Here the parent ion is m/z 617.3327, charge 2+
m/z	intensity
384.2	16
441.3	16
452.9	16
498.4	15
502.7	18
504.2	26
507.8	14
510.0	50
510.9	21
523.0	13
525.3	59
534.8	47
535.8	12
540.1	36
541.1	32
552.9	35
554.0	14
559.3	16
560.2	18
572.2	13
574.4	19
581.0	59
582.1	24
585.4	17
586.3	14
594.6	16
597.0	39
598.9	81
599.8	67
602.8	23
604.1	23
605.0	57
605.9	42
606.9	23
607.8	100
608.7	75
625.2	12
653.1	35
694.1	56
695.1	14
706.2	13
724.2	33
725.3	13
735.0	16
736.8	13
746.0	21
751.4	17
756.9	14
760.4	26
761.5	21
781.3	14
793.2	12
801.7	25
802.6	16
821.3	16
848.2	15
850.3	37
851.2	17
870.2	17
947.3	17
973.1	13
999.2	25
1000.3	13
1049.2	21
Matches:
1) AIAGAGVLAGYDR [0.99]
Mods: none
Formula: C54H88N16O17
Monoisotopic mass: 1232.6513 Da
Precursor error: -0.4 ppm
Share of listed intensity explained: 32%
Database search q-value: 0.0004
From protein: ADP/ATP translocase (KP509_29G075000, A0A8T2RA63)
Residues: 381-393
Order taken from the database: A1-I2, A3-A5, Y11-R13
Identified fragments: 452.9 is y3 +YDR | 510.0 is y4 +G | 581.0 is y5 +A | 694.1 is y6 +L | 793.2 is y7 +V | 850.3 is y8 +G | 1049.2 is y11 +AGA | 525.3 is y11^2+ | 384.2 is b5 | 540.1 is b7 +GV | 653.1 is b8 +L | 724.2 is b9 +A | 781.3 is b10 +G | 706.2 is b9-18 | 510.9 is y4 isotope | 582.1 is y5 isotope | 695.1 is y6 isotope | 725.3 is b9 isotope | 851.2 is y8 isotope

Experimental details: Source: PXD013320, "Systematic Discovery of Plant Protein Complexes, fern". In terms of species, the sample is from Ceratopteris richardii. Sample details: run type: fraction series; material: frond extract; extract: native extract, size exclusion chromatography. The sample was digested using trypsin. Data were collected on Orbitrap Fusion. Fragment tolerance: 0.5 m/z.